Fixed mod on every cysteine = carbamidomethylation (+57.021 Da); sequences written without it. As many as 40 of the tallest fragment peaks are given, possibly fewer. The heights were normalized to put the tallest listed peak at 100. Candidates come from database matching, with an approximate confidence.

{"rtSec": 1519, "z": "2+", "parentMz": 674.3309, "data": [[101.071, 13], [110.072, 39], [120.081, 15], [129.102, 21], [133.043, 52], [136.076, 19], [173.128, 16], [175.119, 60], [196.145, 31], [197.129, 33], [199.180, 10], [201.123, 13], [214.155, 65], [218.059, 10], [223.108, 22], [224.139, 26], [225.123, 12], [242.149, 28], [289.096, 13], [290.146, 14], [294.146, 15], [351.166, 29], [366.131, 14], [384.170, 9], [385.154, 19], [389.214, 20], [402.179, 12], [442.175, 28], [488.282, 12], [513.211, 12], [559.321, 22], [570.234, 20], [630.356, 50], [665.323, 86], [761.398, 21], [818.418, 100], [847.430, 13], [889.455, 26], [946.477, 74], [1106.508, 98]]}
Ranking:
1) QLCGAGMAAVVDR, 99%
Modified residues: only the fixed ones | Chemical formula: C54H94N18O18S2 | Calculated mass: 1346.6435 Da | Share of listed intensity explained: 76% | Bonds covered: 11 of 12
Interpreted peaks:
175.119	y1 +R
290.146	y2 +D
389.214	y3 +V
488.282	y4 +V
559.321	y5 +A
630.356	y6 +A
761.398	y7 +M
818.418	y8 +G
889.455	y9 +A
946.477	y10 +G
1106.508	y11 +C
242.149	b2 +QL
402.179	b3 +C
224.139	b2-H2O
225.123	b2-NH3
384.170	b3-H2O
385.154	b3-NH3
442.175	b4-NH3
513.211	b5-NH3
570.234	b6-NH3
101.071	a1
214.155	a2
665.323	parent-H2O 2+
218.059	internal-CG
289.096	internal-CGA
133.043	immonium C(cam)

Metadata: The biological material was derived from Homo sapiens. Experimental condition: run type: fraction series; strain: Hep3B; material: cells; health: hepatocellular carcinoma; method: Q Exactive, data-dependent LC-MS/MS; fraction: fraction 3. The experiment used HCD for fragmentation.